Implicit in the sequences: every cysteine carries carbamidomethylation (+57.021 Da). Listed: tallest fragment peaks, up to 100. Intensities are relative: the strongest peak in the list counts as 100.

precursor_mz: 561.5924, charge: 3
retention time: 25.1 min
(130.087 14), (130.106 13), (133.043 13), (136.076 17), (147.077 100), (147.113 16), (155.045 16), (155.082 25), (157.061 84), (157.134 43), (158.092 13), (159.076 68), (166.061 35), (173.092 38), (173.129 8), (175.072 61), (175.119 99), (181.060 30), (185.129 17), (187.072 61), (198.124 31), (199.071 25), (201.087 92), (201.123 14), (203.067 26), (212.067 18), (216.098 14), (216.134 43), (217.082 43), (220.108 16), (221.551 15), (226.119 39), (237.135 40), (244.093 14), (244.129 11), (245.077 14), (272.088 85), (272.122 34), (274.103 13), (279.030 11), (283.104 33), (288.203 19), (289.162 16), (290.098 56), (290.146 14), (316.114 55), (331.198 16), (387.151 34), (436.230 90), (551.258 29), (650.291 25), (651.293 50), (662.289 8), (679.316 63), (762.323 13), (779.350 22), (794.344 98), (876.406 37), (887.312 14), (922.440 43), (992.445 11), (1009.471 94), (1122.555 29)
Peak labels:
- 147.077: a2
- 157.061: b2-18
- 157.134: int AL-28
- 158.092: y1-17
- 159.076: int DA-28
- 173.092: int AE-28
- 173.129: int LS-28
- 175.072: b2
- 175.119: y1
- 185.129: int AL
- 187.072: int DA
- 198.124: int SK-18
- 201.087: int AE
- 201.123: int LS
- 203.067: int SD
- 216.098: int DQ-28
- 216.134: int SK
- 244.093: int DQ
- 244.129: int KD
- 272.088: b3-18
- 272.122: int AEA
- 274.103: int SDA
- 289.162: y2
- 290.098: b3
- 316.114: int DAE
- 387.151: int DAEA
- 436.230: y3
- 551.258: y4
- 662.289: y5-17
- 679.316: y5
- 794.344: y6
- 922.440: y7
- 992.445: y8-17
- 1009.471: y8
- 1122.555: y9
Leading candidate: SSDAEALSKDQDFNR, near certain, 99%
Modifications: none
Calculated monoisotopic mass: 1681.7544 Da
Bond coverage: 11 of 14
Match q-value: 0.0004
Protein's organism: Equus caballus
Specificity: one end was not made by the enzyme
Stretches of unproven order: A4-A6

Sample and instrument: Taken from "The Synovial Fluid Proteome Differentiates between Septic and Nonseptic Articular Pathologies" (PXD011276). Sample origin: Equus caballus. Sample details: material: synovial fluid; health: osteoarthritis; extract: ProteoMiner low-abundance protein enrichment, on-bead tryptic digest. Enzyme used for proteolysis: trypsin. The spectra were recorded on Q Exactive.